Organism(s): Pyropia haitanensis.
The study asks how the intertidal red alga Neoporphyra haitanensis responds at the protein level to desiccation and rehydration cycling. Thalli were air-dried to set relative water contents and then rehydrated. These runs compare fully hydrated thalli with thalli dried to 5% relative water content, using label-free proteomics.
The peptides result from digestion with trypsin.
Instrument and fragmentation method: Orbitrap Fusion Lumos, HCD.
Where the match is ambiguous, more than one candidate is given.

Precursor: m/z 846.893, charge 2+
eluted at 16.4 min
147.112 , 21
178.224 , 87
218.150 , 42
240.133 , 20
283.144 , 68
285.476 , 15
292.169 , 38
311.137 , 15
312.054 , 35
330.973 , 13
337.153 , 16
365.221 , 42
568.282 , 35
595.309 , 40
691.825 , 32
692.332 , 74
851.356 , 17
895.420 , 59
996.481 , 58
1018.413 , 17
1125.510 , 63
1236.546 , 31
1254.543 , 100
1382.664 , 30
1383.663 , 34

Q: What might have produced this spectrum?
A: FYKEETANDTEFAK
P(correct): 0.99
Next best: n/a

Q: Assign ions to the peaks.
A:
y1: 147.112
y2: 218.150
a2: 283.144
internal YK: 292.169
b2: 311.137
y3: 365.221
b4: 568.282
y5: 595.309
y12^2: 691.825
y6-H2O: 692.332
y8: 895.420
y9: 996.481
y10: 1125.510
y11-H2O: 1236.546
y11: 1254.543
y12: 1382.664
y12 iso1: 1383.663